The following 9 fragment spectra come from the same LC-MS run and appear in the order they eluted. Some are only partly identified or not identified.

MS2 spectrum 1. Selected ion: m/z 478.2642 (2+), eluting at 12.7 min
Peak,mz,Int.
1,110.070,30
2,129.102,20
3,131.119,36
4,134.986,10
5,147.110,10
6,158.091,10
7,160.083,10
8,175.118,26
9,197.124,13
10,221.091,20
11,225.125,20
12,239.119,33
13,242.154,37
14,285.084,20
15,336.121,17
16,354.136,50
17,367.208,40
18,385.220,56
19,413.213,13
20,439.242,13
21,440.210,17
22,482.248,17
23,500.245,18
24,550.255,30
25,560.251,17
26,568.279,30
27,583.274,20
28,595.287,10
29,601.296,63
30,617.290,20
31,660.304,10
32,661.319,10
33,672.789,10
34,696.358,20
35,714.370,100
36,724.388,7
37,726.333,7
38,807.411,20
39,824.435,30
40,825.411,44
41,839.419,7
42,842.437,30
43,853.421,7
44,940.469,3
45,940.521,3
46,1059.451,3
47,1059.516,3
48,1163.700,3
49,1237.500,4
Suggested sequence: IQLTDHTK
Probability: 0.99
Peak identities:
imm H	110.070
y1-H2O	129.102
y1	147.110
b2-NH3	225.125
b2	242.154
y3-H2O	367.208
y3	385.220
y7-NH3^2+	413.213
y4	500.245
y5-H2O	583.274
y5	601.296
y6-H2O	696.358
y6	714.370
y7-H2O	824.435
y7-NH3	825.411
y7	842.437

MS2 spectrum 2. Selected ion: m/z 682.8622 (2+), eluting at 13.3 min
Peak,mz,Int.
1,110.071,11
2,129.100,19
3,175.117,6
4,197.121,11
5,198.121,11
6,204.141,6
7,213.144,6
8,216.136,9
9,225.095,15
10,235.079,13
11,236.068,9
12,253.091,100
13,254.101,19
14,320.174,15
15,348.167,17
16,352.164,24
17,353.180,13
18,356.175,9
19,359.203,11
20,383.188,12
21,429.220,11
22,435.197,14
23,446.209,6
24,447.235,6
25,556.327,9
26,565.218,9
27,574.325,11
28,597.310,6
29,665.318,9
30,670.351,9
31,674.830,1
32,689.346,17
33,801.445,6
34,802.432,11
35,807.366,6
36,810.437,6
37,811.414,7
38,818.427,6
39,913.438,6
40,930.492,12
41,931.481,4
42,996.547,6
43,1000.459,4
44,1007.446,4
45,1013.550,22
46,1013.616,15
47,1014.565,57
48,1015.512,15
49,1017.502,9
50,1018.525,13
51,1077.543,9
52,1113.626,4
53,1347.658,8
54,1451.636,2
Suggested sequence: DHVPVKDQELGK
Probability: 0.90
Peak identities:
imm H	110.071
a2	225.095
b2-H2O	235.079
b2	253.091
b3	352.164
y5	574.325
y6	689.346
y9-NH3	996.547
y9	1013.550

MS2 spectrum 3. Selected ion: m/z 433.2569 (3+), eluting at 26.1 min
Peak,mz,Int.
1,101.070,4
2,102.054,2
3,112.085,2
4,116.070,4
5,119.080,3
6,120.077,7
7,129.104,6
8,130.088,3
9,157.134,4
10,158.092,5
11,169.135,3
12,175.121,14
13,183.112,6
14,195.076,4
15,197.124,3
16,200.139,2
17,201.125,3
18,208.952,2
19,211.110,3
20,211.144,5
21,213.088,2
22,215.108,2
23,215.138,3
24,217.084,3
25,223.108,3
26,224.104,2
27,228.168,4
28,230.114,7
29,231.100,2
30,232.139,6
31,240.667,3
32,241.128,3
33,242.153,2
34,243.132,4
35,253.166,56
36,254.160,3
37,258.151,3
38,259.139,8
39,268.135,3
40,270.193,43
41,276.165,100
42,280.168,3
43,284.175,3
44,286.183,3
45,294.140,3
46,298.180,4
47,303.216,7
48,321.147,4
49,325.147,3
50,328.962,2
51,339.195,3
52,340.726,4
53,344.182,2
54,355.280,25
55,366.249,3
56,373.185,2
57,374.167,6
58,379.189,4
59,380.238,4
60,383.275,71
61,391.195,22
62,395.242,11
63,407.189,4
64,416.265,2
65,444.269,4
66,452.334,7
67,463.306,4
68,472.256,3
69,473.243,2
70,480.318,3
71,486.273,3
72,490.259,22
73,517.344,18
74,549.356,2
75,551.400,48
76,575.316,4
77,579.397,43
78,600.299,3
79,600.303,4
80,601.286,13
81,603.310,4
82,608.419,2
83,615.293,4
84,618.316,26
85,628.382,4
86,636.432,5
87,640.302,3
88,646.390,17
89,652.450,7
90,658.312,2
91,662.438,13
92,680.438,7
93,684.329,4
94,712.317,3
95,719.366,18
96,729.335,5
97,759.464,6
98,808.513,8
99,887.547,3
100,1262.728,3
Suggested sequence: LRIPVTQVDTR
Probability: 0.99
Peak identities:
imm Q	101.070
y1-NH3	158.092
y1	175.121
IP internal	211.144
TQ internal	230.114
b4^2+	240.667
b2-NH3	253.166
y2-H2O	258.151
y2-NH3	259.139
b2	270.193
y2	276.165
b6^2+	340.726
a3	355.280
b3-NH3	366.249
y3-H2O	373.185
y3-NH3	374.167
b3	383.275
y3	391.195
b4-NH3	463.306
y4-H2O	472.256
y4-NH3	473.243
y4	490.259
a5	551.400
b5	579.397
y5-H2O	600.303
y5-NH3	601.286
y5	618.316
a6	652.450
b6-H2O	662.438
b6	680.438
y6	719.366
b7	808.513

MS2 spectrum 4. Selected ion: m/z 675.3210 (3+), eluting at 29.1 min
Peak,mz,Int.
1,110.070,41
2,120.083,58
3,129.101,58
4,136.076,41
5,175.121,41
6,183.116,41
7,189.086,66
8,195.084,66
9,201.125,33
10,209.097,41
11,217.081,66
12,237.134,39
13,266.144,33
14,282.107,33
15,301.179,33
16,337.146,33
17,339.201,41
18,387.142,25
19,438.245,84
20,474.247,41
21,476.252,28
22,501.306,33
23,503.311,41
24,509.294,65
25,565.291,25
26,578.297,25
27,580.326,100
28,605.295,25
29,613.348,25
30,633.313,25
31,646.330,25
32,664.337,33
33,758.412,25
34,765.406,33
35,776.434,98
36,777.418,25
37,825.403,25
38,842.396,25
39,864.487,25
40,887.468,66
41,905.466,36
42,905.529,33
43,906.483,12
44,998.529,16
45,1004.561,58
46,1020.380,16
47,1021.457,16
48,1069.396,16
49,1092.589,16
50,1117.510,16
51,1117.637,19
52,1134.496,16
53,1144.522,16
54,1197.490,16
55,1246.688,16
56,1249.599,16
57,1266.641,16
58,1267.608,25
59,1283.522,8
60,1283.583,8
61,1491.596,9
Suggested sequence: DTSEDTEELVEPVAAHGPK
Probability: 0.90
Peak identities:
imm H	110.070
y1-H2O	129.101
a2	189.086
b2	217.081
PVAA internal	339.201
y4	438.245
y6	580.326
y8	776.434
y9-H2O	887.468
y9	905.466
y10	1004.561
y11	1117.637
y12	1246.688

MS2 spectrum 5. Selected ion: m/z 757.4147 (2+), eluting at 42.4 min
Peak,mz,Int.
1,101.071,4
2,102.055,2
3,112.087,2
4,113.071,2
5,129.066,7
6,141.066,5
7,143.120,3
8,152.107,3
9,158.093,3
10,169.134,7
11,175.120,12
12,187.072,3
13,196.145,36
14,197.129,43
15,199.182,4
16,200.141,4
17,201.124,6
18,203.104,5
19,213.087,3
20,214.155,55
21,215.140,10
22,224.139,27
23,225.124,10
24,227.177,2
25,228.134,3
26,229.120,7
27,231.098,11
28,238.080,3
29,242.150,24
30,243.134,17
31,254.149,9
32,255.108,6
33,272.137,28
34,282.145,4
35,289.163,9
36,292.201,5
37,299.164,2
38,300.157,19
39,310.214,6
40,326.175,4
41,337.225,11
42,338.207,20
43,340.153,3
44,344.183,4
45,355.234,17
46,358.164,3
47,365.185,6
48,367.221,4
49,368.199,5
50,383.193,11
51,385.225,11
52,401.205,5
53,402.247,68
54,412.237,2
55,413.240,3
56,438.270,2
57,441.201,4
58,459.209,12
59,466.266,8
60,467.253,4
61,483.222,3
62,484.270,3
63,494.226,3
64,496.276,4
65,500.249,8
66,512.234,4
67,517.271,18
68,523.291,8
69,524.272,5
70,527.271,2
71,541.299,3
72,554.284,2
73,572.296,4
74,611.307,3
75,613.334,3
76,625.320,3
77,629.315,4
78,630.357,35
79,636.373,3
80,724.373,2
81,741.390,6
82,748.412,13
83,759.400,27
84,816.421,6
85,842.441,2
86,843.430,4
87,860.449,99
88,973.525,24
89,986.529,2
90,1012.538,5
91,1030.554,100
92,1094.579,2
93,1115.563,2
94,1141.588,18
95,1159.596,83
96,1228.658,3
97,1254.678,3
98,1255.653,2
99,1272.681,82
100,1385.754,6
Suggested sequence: LQLEGLEALSDLGR
Probability: 0.75
Peak identities:
imm Q	101.071
imm E	102.055
imm R-NH3	112.087
y1-NH3	158.093
y1	175.120
EG internal	187.072
LS internal	201.124
a2	214.155
LE-CO internal	215.140
b2-H2O	224.139
b2-NH3	225.124
DL internal	229.120
b2	242.150
LE internal	243.134
LEG-H2O internal	282.145
LEG internal	300.157
b3-H2O	337.225
b3-NH3	338.207
b3	355.234
EALS internal	401.205
LEGL internal	413.240
b4-H2O	466.266
b4-NH3	467.253
b5-H2O	523.291
b5-NH3	524.272
b5	541.299
b6-H2O	636.373
precursor-H2O^2+	748.412
y8-H2O	842.441
y8-NH3	843.430
y8	860.449
y9	973.525
y10-H2O	1012.538
y10	1030.554
y11-H2O	1141.588
y11	1159.596
y12-H2O	1254.678
y12-NH3	1255.653
y12	1272.681

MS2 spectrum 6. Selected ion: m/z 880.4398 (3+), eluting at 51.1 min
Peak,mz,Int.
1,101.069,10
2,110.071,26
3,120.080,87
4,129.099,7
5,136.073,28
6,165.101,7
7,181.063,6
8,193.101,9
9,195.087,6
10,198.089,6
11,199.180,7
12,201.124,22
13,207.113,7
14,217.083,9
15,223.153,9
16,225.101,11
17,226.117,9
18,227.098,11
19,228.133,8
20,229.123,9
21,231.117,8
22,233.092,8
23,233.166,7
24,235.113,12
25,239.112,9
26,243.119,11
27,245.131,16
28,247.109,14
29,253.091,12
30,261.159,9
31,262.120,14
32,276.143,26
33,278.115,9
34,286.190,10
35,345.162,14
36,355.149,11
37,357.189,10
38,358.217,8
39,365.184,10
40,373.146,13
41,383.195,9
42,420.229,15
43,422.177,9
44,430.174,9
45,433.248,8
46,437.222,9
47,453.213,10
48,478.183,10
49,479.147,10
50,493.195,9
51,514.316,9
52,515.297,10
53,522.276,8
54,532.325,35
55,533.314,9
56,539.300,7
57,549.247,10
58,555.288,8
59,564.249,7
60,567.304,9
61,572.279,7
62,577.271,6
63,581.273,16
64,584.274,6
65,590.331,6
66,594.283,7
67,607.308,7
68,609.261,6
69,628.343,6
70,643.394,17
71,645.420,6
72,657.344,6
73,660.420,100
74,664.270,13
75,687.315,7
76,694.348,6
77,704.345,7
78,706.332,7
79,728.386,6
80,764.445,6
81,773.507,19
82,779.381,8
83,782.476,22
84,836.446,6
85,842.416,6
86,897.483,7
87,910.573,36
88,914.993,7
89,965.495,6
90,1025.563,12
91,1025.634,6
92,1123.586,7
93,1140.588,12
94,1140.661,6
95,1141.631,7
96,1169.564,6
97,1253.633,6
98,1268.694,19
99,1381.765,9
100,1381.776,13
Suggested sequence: [Gln->pyro-Glu]-QYFQNFGYGGLIQDDHIPFLRK
Probability: 0.90
Peak identities:
imm H	110.071
imm F	120.080
imm Y	136.073
a2	247.109
GYG internal	278.115
y2-NH3	286.190
IPF internal	358.217
b3	422.177
PFLR internal	514.316
y5-NH3	643.394
y5	660.420
b5	664.270
y6	773.507
y7	910.573
y16^2+	914.993
y9-NH3	1123.586
y10	1268.694
y11	1381.765

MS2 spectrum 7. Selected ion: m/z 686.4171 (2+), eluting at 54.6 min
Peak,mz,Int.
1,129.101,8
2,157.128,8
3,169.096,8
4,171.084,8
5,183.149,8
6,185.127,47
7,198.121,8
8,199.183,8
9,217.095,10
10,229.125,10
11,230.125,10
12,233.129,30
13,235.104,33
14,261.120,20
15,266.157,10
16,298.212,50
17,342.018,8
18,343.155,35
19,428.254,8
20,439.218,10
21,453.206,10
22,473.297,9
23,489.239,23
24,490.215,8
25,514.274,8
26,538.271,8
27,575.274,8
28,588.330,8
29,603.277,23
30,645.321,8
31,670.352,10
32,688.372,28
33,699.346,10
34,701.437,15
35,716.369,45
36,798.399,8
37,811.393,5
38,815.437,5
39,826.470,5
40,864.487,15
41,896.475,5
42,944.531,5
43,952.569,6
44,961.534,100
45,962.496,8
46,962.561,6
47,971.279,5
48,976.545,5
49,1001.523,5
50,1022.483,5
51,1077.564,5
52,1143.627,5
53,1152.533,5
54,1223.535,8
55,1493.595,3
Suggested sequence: ALLIPYLDNLVK
Probability: 0.90
Peak identities:
y1-H2O	129.101
b2	185.127
b3	298.212
y5	588.330
PYLDN internal	603.277
y7	864.487
y8	961.534

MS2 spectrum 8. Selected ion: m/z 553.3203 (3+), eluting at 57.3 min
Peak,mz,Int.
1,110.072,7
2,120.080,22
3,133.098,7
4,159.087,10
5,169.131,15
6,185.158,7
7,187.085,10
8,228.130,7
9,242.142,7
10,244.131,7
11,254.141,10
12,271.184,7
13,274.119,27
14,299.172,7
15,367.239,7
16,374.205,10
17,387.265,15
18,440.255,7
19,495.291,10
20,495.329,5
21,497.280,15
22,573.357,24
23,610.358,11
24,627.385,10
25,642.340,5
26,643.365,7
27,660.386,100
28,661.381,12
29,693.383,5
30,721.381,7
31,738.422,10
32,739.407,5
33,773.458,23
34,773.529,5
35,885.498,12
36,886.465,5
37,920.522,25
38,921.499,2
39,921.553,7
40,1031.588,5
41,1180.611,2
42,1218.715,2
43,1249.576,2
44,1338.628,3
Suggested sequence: DKPVGLQFISWVLR
Probability: 0.99
Peak identities:
imm F	120.080
b2	244.131
y2-NH3	271.184
SW internal	274.119
GLQ internal	299.172
PVGL internal	367.239
y3	387.265
b4	440.255
b5	497.280
y4	573.357
b6	610.358
y5-NH3	643.365
y5	660.386
b7-NH3	721.381
b7	738.422
y6	773.458
b8	885.498
y7	920.522
y8-NH3	1031.588
y10	1218.715

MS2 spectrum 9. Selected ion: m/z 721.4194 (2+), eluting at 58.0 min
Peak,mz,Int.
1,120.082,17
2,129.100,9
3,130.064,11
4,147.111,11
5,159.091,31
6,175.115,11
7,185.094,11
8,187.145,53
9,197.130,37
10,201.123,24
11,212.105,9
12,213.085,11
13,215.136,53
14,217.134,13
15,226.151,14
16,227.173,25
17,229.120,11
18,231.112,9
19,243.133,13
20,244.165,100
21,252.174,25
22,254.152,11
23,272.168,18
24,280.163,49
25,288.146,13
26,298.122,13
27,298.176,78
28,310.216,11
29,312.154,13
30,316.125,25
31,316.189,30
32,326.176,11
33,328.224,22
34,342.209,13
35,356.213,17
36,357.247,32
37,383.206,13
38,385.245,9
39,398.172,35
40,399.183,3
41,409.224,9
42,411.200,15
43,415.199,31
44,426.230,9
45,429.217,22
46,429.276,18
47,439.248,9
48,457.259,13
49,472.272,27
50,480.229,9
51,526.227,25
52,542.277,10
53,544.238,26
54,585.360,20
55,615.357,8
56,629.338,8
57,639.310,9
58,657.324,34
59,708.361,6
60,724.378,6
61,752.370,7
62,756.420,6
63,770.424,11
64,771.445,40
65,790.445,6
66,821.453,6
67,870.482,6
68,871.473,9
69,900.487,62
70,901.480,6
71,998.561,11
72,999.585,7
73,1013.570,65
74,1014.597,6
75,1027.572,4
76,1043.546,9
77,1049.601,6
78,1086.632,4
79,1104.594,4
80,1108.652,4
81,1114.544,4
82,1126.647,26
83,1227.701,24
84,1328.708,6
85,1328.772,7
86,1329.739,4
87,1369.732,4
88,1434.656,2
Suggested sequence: ITTLLEWLDLPK
Probability: 0.99
Peak identities:
y1	147.111
imm W	159.091
a2	187.145
b2-H2O	197.130
LD-CO internal	201.123
b2	215.136
LL internal	227.173
LD internal	229.120
LE internal	243.133
y2	244.165
b3-H2O	298.176
b3	316.189
TLL internal	328.224
y3	357.247
WLD internal	415.199
b4	429.276
y4	472.272
EWLD internal	544.238
y5	585.360
y6	771.445
y7	900.487
y8	1013.570
y9-H2O	1108.652
y9	1126.647
y10	1227.701
y11	1328.772

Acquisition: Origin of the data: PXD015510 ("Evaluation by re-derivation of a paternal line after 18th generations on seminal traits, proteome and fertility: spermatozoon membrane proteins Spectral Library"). Sample origin: Oryctolagus cuniculus cuniculus. The study asks whether 18 generations of selection for daily growth in a paternal rabbit line changed seminal traits, seminal plasma and sperm proteome, and fertility, comparing two groups re-derived from vitrified embryos. This dataset is the spectral library for spermatozoon membrane proteins, built from a pool of all membrane samples. Sample conditions: strain: paternal line R; material: spermatozoa. Digestion of the proteins employed trypsin. MS instrument: TripleTOF 5600.